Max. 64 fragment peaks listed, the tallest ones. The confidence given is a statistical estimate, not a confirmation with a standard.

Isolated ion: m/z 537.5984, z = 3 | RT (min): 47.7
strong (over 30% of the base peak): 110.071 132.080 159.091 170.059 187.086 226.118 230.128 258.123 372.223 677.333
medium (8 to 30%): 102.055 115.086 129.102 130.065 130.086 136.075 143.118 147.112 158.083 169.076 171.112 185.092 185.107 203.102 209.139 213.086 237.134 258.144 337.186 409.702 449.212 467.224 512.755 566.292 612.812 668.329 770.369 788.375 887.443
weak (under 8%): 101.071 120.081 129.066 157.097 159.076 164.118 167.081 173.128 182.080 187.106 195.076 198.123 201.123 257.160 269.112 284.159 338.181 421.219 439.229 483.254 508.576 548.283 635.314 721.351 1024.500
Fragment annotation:
ion	m/z
imm H	110.07
y12^2	677.33
a2	230.13
y3	372.22
b2	258.12
imm W	159.09
internal PQ	226.12
y1-18	129.10
y7	788.38
internal VH	237.13
internal VH-28	209.14
y1-17	130.09
y2-17	258.14
y12-18^2	668.33
y1	147.11
y9^2	512.76
internal ETVH	467.22
y8	887.44
imm E	102.06
y11^2	612.81
y13^2	770.37
imm Q	101.07
internal TVH	338.18
y4-18	483.25
y9	1024.50
internal TV-28	173.13
internal PQ-28	198.12
internal VS	187.11
internal TV	201.12
y2-18	257.16
internal SA	159.08
Candidate: AWETVHVSAEEPQK, almost certain, 99%
Elemental formula: C71H107N19O24; Intensity explained: 59%; Bond coverage: 8 of 13; Protein match: Uncharacterized protein (Bma-dig-1, A0A4E9F4E4); Protein positions: 1340-1353; Precursor neutral mass: 1609.773 Da; Residues the ladder does not order: T4-V5, S8-E11, P12-Q13

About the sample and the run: The specimen is from Brugia malayi. Sample details: material: microfilariae; time: microfilariae; treatment: PNGase F deglycosylation in 18O water; extract: total tryptic peptides (no enrichment). The protease used was trypsin. The instrument in this experiment was Q Exactive; ions were fragmented by HCD.